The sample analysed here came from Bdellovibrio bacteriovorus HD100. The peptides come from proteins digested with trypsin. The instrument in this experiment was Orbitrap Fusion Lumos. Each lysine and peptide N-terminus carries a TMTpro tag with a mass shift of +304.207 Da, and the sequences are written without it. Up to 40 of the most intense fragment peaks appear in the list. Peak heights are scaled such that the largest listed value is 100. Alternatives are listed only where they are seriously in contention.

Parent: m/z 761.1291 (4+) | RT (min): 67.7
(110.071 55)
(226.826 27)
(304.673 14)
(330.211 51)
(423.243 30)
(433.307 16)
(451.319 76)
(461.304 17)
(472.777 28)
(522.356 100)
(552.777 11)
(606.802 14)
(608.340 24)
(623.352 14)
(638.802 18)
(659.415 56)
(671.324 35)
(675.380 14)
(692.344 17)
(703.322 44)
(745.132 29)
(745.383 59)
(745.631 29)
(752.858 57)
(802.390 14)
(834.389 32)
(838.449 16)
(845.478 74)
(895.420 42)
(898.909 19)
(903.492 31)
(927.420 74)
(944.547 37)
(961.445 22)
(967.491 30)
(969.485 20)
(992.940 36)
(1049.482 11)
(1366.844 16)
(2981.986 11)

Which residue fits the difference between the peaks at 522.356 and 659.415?
The spacing of 137.059 matches histidine (H), whose residue mass is 137.059.

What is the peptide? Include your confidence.
GVM[Oxidation]MVEHGDEVYEGMIVGEHAK (confidence 0.99)

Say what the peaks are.
y2 at 522.36 | y1 at 451.32 | b14(2+) at 927.42 | y5 at 845.48 | prec-CH4SO(4+) isotope at 745.38 | b11(2+) at 752.86 | y3 at 659.42 | imm. H at 110.07 | y3(2+) at 330.21 | b10(2+) at 703.32 | y6 at 944.55 | b15(2+) at 992.94 | b12(2+) at 834.39 | b6-CH4SO at 903.49 | b6 at 967.49 | y5(2+) at 423.24 | prec-CH4SO(4+) 2nd isotope at 745.63 | prec-CH4SO(4+) at 745.13 | y6(2+) at 472.78 | b3 at 608.34 | y15(2+) at 969.49 | b13(2+) at 898.91 | b9(2+) at 638.80 | b2 at 461.30 | y16(3+) at 692.34 | b5 at 838.45 | a2 at 433.31 | y9(2+) at 623.35 | b4-CH4SO at 675.38 | b7(2+) at 552.78 | b16(2+) at 1049.48

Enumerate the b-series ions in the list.
b2, b3, b5, b6, b7, b9, b10, b11, b12, b13, b14, b15 and b16.

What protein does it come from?
Large ribosomal subunit assembly factor BipA (typA, Q6MRF0), residues 509 to 530.

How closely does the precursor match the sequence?
The mass error is -2.6 ppm, as the calculated m/z is 761.1311.

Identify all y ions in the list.
y1, y2, y3, y5, y6, y9, y15 and y16.